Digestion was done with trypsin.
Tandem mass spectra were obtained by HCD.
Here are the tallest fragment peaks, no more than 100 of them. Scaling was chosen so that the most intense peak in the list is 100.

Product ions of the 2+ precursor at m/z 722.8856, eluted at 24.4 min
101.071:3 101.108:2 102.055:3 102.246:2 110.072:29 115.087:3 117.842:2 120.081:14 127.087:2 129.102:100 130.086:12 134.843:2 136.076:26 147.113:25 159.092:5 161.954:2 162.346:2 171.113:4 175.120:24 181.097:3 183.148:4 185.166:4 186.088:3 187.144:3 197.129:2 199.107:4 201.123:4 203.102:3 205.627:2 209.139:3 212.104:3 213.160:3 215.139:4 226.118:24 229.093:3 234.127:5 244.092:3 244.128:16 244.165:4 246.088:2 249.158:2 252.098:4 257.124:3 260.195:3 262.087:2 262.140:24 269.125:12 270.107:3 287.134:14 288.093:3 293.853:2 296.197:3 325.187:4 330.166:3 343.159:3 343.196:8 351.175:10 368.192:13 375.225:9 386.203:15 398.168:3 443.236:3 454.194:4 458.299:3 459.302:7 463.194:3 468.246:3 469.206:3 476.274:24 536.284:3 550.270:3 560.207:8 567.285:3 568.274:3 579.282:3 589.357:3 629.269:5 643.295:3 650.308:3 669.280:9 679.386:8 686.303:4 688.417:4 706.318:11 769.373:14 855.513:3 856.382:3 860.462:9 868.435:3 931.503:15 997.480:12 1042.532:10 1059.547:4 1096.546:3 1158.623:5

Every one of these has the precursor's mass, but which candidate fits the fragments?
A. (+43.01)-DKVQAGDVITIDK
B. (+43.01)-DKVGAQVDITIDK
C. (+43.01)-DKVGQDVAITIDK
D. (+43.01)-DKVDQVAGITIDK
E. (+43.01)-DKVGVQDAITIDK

Which one? A, (+43.01)-DKVQAGDVITIDK.

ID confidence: confident, 99%
Fragment annotation: Imm-Q at 101.07; Imm-K at 101.11; y1-H2O at 129.10; y1-NH3 at 130.09; y1 at 147.11; AGD internal at 244.09; y2-H2O at 244.13; QAG internal at 257.12; y2 at 262.14; b2-H2O at 269.13; b2-NH3 at 270.11; b2 at 287.13; TID internal at 330.17; AGDV internal at 343.16; b3-H2O at 368.19; y3 at 375.23; b3 at 386.20; y4 at 476.27; b5-H2O at 567.29; b5-NH3 at 568.27; y5 at 589.36; y6 at 688.42; y8 at 860.46; y9 at 931.50; y10-NH3 at 1042.53; y10 at 1059.55; y11 at 1158.62